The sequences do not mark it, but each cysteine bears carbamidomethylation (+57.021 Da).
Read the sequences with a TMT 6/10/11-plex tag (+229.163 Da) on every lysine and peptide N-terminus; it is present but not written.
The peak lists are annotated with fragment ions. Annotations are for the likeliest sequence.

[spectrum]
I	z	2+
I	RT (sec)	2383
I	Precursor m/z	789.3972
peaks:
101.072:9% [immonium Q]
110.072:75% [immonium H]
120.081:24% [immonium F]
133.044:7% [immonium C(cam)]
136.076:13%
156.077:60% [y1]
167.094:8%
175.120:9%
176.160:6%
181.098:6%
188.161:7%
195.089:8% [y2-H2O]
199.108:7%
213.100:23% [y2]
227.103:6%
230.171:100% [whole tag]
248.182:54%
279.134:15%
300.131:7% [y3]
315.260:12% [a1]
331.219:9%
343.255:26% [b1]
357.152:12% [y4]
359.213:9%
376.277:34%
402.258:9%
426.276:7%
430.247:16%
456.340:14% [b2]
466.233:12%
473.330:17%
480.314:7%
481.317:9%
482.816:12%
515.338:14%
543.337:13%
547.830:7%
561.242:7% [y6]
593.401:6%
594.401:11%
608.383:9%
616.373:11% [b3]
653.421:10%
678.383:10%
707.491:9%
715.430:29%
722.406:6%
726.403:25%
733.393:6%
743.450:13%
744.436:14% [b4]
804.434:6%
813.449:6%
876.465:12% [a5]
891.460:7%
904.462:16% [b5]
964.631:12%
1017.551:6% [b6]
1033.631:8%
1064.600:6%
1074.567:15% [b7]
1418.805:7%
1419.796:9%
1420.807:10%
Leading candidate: LLCQCLGFGSGH (near certain)
Mods: only the fixed ones
Error: +6.7 ppm
Bonds covered: 11 of 11
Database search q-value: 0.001
From protein: Fibronectin (FN1, P02751)
Position in protein: 2322-2333
Species: Homo sapiens
Precursor neutral mass: 1576.780 Da
Termini: one end was not made by the enzyme

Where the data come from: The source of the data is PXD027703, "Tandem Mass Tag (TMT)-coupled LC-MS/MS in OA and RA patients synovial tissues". The biological source of the sample is Homo sapiens. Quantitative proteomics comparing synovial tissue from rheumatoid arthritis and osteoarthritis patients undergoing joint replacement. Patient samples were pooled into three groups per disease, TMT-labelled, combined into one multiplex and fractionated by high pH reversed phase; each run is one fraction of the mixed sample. The sample: run type: fraction series; material: synovial tissue; mixed groups: rheumatoid arthritis pools and osteoarthritis pools; extract: high pH reversed-phase peptide fraction. Proteins were subjected to digestion with trypsin. Acquired on Q Exactive with HCD.